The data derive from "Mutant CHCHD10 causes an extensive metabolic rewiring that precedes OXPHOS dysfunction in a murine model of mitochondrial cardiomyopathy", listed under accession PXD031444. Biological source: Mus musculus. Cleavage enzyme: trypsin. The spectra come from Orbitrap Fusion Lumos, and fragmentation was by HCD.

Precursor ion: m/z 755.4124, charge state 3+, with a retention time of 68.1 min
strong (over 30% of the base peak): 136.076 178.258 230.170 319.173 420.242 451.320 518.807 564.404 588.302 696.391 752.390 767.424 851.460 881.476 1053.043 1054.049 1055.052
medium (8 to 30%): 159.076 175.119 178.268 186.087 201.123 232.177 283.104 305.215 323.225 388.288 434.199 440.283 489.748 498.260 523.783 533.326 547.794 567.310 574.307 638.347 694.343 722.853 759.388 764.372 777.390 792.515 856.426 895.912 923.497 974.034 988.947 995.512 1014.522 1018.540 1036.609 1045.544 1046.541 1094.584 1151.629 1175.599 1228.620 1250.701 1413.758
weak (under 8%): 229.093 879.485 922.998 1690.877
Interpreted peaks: 175.119: y1 | 319.173: y3 | 434.199: y4 | 1036.609: y7 | 518.807: y7(2+) | 1151.629: y8 | 1250.701: y9 | 1413.758: y10 | 922.998: y14(2+) | 420.242: b1 | 567.310: b2 | 638.347: b3 | 752.390: b4 | 851.460: b5 | 1014.522: b6 | 1228.620: b8 | 136.076: imm. Y | 305.215: intact tag | 923.497: y14(2+) iso1
First choice: (+304.21)-DFANVYVDAVK(+304.21)DSGR
Assignment confidence: 99%
Calculated mass: 2263.2094 Da
Precursor mass error: +2.6 ppm
Backbone bonds with an ion: 11 of 14
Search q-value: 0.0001
Observed mass: 2263.215 Da